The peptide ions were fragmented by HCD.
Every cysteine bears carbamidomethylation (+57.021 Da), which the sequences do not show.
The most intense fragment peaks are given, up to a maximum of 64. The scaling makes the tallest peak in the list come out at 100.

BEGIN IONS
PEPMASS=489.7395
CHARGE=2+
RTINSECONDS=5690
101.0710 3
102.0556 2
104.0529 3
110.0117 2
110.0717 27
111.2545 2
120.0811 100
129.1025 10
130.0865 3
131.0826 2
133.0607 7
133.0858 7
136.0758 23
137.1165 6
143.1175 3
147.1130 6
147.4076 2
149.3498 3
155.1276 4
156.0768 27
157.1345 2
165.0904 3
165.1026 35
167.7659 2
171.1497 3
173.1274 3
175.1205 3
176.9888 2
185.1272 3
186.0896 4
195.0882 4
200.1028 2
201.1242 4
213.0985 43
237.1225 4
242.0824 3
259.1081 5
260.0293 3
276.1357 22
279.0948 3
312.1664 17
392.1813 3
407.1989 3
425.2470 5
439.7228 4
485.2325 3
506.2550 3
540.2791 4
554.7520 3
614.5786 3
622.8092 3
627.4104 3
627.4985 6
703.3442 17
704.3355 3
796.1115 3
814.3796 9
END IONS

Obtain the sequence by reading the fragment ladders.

The neutral mass is 977.464 Da for the 2+ precursor at m/z 489.7395.

y ions in order from the C-terminus, measured from water plus a proton (19.018):
y1 156.0768: +137.0590 = H
y2 213.0985: +57.0217 = G
y3 312.1664: +99.0679 = V
y4 425.2470: +113.0806 = L/I
y5 540.2791: +115.0321 = D
y6 703.3442: +163.0651 = Y
Remaining mass between the last y ion and MH+: 275.13 = a gap that may be F + Q, or K + M(+15.99) (this step gives no order)

Reading, N- to C-terminus: (275.13 Da)YDLVGH (unresolved stretches are given as masses). Mass does not tell L from I, so L stands for either.

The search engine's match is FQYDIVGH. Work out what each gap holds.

275.13: FQ, 275.127 by calculation
The whole peptide comes to 977.461 Da, against 977.464 measured.

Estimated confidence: 99%
Ions assigned: 120.0811: Imm-F, 213.0985: y2, 110.0717: Imm-H, 156.0768: y1, 136.0758: Imm-Y, 276.1357: b2, 312.1664: y3, 703.3442: y6, 814.3796: y7-NH3, 259.1081: b2-NH3, 425.2470: y4, 540.2791: y5, 195.0882: y2-H2O, 101.0710: Imm-Q, 392.1813: int. YDI, 407.1989: y7-H2O²⁺